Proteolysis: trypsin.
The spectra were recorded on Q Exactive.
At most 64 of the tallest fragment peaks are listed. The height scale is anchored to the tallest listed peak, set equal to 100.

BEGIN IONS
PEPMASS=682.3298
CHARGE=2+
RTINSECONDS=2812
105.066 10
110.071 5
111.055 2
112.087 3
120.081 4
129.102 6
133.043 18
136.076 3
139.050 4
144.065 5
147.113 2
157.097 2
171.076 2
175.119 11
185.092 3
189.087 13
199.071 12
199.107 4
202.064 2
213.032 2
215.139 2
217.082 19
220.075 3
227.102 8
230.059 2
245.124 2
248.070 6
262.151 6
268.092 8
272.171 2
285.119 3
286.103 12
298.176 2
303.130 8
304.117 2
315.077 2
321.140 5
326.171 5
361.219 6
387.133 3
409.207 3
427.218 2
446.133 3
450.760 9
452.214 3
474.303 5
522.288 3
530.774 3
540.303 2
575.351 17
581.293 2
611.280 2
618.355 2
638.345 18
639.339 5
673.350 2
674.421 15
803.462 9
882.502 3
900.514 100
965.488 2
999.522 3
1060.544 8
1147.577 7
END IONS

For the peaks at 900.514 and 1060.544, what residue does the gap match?
Gap 160.030: cysteine (C) with carbamidomethylation, residue mass 160.031.

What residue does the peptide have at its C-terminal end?
Arginine [R].

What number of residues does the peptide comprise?
Residues: 12.

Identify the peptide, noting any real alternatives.
DTSC[Carbamidomethyl]PEVTIVSR (prob. 99%)

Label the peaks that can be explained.
  175.12 y1+
  262.15 y2+
  361.22 y3+
  474.30 y4+
  575.35 y5+
  674.42 y6+
  803.46 y7+
  900.51 y8+
  450.76 y8++
  1060.54 y9+
  530.77 y9++
  1147.58 y10+
  217.08 b2+
  304.12 b3+
  245.12 y2-NH3+
  882.50 y8-H2O+
  199.07 b2-H2O+
  286.10 b3-H2O+
  446.13 b4-H2O+
  189.09 a2+
  199.11 int. PE-CO
  215.14 int. TI
  220.08 int. SC[Carbamidomethyl]-CO
  227.10 int. PE
  230.06 int. SC[Carbamidomethyl]-H2O
  248.07 int. SC[Carbamidomethyl]
  326.17 int. PEV
  387.13 int. C[Carbamidomethyl]PE
  427.22 int. PEVT
  540.30 int. PEVTI
  112.09 imm. R-NH3
  133.04 imm. C(cam)